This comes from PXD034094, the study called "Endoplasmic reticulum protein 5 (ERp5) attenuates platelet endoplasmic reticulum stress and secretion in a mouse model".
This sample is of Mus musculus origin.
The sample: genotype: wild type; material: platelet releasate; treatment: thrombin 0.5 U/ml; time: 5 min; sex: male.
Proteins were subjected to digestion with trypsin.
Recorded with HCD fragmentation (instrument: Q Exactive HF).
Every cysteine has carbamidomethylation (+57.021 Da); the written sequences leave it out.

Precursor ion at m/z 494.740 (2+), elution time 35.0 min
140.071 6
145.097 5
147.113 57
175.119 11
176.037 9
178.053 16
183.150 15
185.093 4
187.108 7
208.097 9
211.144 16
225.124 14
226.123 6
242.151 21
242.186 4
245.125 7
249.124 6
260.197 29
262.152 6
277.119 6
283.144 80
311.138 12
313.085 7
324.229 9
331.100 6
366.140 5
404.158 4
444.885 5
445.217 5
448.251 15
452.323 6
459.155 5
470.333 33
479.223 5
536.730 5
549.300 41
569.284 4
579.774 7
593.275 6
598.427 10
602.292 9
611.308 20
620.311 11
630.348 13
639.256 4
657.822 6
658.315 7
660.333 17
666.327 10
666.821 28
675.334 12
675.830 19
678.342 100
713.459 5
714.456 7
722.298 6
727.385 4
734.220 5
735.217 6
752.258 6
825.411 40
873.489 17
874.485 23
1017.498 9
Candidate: YFETSVSR
Estimated probability: 99%
Could also be: -
Elemental formula: C44H65N11O15 | Monoisotopic mass: 987.4662 Da | Share of listed intensity explained: 36% | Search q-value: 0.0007 | Precursor neutral mass: 987.465 Da | Order not fixed by the main ion series: S5-V6
Explained peaks: 175.119 y(1); 245.125 y(2)-NH3; 262.152 y(2); 283.144 a(2); 311.138 b(2); 448.251 y(4); 549.300 y(5); 660.333 y(6)-H2O; 678.342 y(6); 825.411 y(7)